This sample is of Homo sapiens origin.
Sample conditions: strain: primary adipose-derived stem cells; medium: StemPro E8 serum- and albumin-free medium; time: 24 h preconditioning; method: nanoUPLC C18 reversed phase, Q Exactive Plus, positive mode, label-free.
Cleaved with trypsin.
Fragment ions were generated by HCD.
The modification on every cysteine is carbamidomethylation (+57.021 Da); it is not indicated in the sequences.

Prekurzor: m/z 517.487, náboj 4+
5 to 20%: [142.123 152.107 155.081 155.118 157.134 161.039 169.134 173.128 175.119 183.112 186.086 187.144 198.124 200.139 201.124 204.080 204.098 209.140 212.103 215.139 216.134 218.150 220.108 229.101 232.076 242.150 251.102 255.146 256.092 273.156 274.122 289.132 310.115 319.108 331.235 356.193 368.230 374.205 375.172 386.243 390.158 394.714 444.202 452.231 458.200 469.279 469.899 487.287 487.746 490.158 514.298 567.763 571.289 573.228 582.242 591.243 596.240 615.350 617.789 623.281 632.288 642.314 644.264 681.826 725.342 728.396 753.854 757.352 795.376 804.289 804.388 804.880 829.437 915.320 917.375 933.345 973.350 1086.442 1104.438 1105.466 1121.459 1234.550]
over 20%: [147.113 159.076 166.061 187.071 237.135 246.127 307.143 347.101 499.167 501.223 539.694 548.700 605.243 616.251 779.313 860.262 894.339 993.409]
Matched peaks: 147.113: y1 | 159.076: a2 | 187.071: b2 | 255.146: internal GSK-H2O | 273.156: internal GSK | 289.132: y2-H2O | 307.143: y2 | 310.115: internal DGH | 319.108: a3 | 347.101: b3 | 374.205: internal TGSK | 375.172: internal CLT | 390.158: y6++ | 444.202: y3 | 501.223: y4 | 616.251: y5 | 681.826: y11++ | 725.342: y12++ | 753.854: y13++ | 779.313: y6 | 795.376: y14-H2O++ | 894.339: y7 | 993.409: y8 | 1104.438: y9-NH3 | 1121.459: y9 | 1234.550: y10
Proposed peptide: DACLTGSKIQVDYDGHCK
Estimated confidence: high
Monoisotopic mass: 2065.9197 Da | Cleavages seen: 15 of 17 | Order not fixed by the main ion series: D1-A2, L4-T5